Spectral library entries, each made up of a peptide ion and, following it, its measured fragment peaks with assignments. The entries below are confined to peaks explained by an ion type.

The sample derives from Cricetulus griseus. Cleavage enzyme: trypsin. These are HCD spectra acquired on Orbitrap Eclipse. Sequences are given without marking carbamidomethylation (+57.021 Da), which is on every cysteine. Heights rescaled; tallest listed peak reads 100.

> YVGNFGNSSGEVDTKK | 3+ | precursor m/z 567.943
147.113	18.5 [y1]
235.145	100.0 [a2]
263.140	22.2 [b2]
376.256	12.2 [y3]
491.283	10.8 [y4]
561.276	11.1 [y11²⁺]
634.811	24.9 [y12²⁺]
711.832	20.9 [y14-NH3²⁺]
720.338	83.3 [y14²⁺]
769.877	14.6 [y15²⁺]
770.378	15.7 [y15²⁺ iso1]
776.416	21.6 [y7]
821.365	52.3 [b8-H2O]
863.449	21.0 [y8]
1121.545	20.8 [y11]
Confidence in the match: 99%

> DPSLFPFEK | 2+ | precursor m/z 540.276
120.081	27.6 [imm. F]
129.102	8.0 [y1-H2O]
130.086	5.4 [y1-NH3]
147.113	12.9 [y1]
173.129	12.2 [int. SL-CO]
185.092	52.7 [a2]
195.077	9.9 [b2-H2O]
201.124	8.8 [int. SL]
213.087	29.0 [b2]
217.134	5.5 [int. FP-CO]
245.129	8.6 [int. FP]
258.145	7.8 [y2-H2O]
276.156	11.8 [y2]
280.166	3.8 [int. PSL-H2O]
282.109	44.5 [b3-H2O]
298.177	3.1 [int. PSL]
300.120	29.9 [b3]
334.177	3.6 [y5²⁺]
374.172	12.5 [int. PFE]
385.209	3.6 [a4]
395.194	17.3 [b4-H2O]
413.204	5.7 [b4]
423.225	8.6 [y3]
425.231	3.6 [y7-H2O²⁺]
482.761	35.7 [y8²⁺]
502.266	3.5 [y4-H2O]
520.278	100.0 [y4]
521.240	5.8 [int. FPFE]
560.273	8.4 [b5]
649.335	8.6 [y5-H2O]
667.346	80.6 [y5]
780.430	27.6 [y6]
849.452	7.3 [y7-H2O]
867.462	59.9 [y7]
Confidence in the match: 99%

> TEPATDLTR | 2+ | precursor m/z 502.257
102.055	1.9 [imm. E]
141.102	9.6 [int. PA-CO]
169.097	13.5 [int. PA]
173.092	1.4 [int. AT]
175.119	4.2 [y1]
203.103	45.3 [a2]
213.087	1.5 [b2-H2O]
215.139	3.5 [int. LT]
231.098	24.7 [b2]
270.145	2.3 [int. PAT]
276.167	2.0 [y2]
378.207	22.4 [y7-H2O²⁺]
385.173	2.8 [int. PATD]
387.212	100.0 [y7²⁺]
389.251	9.7 [y3]
504.278	6.8 [y4]
605.326	35.3 [y5]
658.353	2.1 [y6-H2O]
676.363	27.1 [y6]
755.405	1.4 [y7-H2O]
756.392	1.7 [y7-NH3]
773.416	95.2 [y7]
Confidence in the match: 99%

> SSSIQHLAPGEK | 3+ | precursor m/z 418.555
129.102	100.0 [y1-H2O]
130.086	19.7 [y1-NH3]
147.077	18.9 [a2]
147.113	29.9 [y1]
175.072	11.0 [b2]
226.119	13.0 [int. APG]
251.137	8.6 [y5²⁺]
376.209	6.9 [y7²⁺]
430.230	30.8 [y4]
431.729	10.8 [y8-NH3²⁺]
501.267	28.5 [y5]
540.297	16.7 [y10²⁺]
583.813	6.5 [y11²⁺]
614.352	10.8 [y6]
751.410	14.8 [y7]
Confidence in the match: 99%

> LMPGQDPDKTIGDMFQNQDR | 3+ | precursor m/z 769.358
175.119	10.3 [y1]
217.137	40.8 [a2]
245.132	10.9 [b2]
283.141	11.0 [int. PGQ]
290.147	3.2 [y2]
341.183	5.0 [int. PDK]
398.168	45.1 [int. PGQD]
404.192	5.3 [y6²⁺]
418.206	4.7 [y3]
442.231	2.8 [int. PDKT]
532.249	21.7 [y4]
555.315	3.2 [int. PDKTI]
590.288	5.5 [b11-NH3²⁺]
610.249	8.4 [int. PGQDPD]
643.283	5.1 [y5-NH3]
660.308	28.5 [y5]
687.983	53.5 [y18³⁺]
726.850	4.5 [y12²⁺]
727.359	5.9 [y12²⁺ iso1]
731.664	3.1 [y19³⁺]
807.376	31.5 [y6]
823.884	2.6 [b15²⁺]
824.381	5.6 [y14-NH3²⁺]
832.890	39.5 [y14²⁺]
890.404	8.7 [y15²⁺]
938.417	20.3 [y7]
945.425	2.6 [y16-H2O²⁺]
945.924	5.9 [y16-NH3²⁺]
954.432	5.9 [y16²⁺]
974.433	2.8 [y17-NH3²⁺]
982.944	22.4 [y17²⁺]
1022.465	5.8 [y18-H2O²⁺]
1022.962	9.7 [y18-NH3²⁺]
1031.471	100.0 [y18²⁺]
1053.444	9.3 [y8]
1093.441	3.0 [y9-NH3]
1110.465	42.0 [y9]
1223.549	10.3 [y10]
1324.597	9.9 [y11]
1452.691	3.4 [y12]
1664.770	7.3 [y14]
Confidence in the match: 99%